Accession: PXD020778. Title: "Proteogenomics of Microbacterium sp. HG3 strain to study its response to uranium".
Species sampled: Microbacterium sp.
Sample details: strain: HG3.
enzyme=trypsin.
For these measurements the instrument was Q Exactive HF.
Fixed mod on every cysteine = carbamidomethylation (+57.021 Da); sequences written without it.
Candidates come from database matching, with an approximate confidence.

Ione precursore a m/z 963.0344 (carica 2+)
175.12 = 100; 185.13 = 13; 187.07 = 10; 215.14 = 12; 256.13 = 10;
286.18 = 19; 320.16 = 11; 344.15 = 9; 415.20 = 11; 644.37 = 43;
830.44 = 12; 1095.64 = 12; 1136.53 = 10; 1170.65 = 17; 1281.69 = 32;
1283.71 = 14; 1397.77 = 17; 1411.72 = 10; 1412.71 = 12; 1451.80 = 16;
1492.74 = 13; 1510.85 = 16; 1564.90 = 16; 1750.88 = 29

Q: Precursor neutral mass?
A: M = (m/z − 1.00728) × 2 = 1924.054 Da.

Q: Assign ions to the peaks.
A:
y1	175.12
y6	644.37
y8	830.44
y11	1170.65
y12	1283.71
y13	1397.77
y14	1510.85
b4	415.20
b10	1095.64
b12	1281.69
b14	1451.80
b15	1564.90
y3-NH3	344.15
int. GE	187.07

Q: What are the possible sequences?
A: {"SGNRLNLNLLGEAVLGER": "99%"}

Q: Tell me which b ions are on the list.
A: b4, b10, b12, b14 and b15.

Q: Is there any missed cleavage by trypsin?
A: No cut occurred after R4, so the count is 1.

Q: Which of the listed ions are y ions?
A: y1, y6, y8, y11, y12, y13 and y14.

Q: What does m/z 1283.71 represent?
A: The peak at m/z 1283.71 belongs to y12, i.e. the last 12 residues (LNLLGEAVLGER), charge 1+.